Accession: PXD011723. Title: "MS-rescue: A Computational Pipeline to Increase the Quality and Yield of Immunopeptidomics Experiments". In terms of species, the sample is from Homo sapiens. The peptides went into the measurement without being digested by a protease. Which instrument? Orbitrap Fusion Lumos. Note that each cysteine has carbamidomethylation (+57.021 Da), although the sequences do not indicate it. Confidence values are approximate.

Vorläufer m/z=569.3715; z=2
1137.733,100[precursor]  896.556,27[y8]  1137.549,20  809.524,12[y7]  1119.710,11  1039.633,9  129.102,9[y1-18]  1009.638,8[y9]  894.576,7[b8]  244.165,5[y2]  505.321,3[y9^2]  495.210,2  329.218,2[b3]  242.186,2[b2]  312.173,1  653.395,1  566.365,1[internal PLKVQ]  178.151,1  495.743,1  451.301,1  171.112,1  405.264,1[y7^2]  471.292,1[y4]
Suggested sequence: KLSPLKVQPK, probability 99%
Chemical formula: C53H96N14O13 | Mass error: +0.3 ppm | Intensity explained: 78% | Cleavages seen: 5 of 9 | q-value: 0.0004 | Source protein: Iron-responsive element-binding protein 2 (IREB2, P48200) | Protein positions: 155-164 | Organism: Homo sapiens | Observed mass: 1136.728 Da | Residues whose order the peaks leave open: P4-K6, V7-Q8, P9-K10